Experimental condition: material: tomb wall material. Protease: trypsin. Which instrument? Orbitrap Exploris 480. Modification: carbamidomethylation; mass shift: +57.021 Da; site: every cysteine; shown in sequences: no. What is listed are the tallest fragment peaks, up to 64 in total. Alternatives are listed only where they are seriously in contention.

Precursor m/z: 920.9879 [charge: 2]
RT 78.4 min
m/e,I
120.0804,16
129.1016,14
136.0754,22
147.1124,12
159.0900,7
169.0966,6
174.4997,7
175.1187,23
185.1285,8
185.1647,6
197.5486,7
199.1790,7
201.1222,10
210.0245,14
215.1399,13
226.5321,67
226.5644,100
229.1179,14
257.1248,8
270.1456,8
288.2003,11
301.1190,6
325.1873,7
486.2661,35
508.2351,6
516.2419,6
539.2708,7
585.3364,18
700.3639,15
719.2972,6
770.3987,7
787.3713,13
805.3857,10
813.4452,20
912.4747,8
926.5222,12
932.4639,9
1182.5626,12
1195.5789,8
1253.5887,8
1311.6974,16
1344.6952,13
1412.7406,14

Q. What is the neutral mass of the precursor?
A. Taking the proton mass 1.00728 off the m/z and then multiplying by 2 gives 1839.961 Da.

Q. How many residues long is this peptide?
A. Residues: 16.

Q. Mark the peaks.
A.
175.1187: y1
486.2661: y4
585.3364: y5
700.3639: y6
813.4452: y7
926.5222: y8
1311.6974: y11
1412.7406: y12
229.1179: b2
787.3713: b7
201.1222: a2
912.4747: precursor-NH3(2+)

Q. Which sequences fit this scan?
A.
#1 IDLSTEQQIIDVPVDR 99%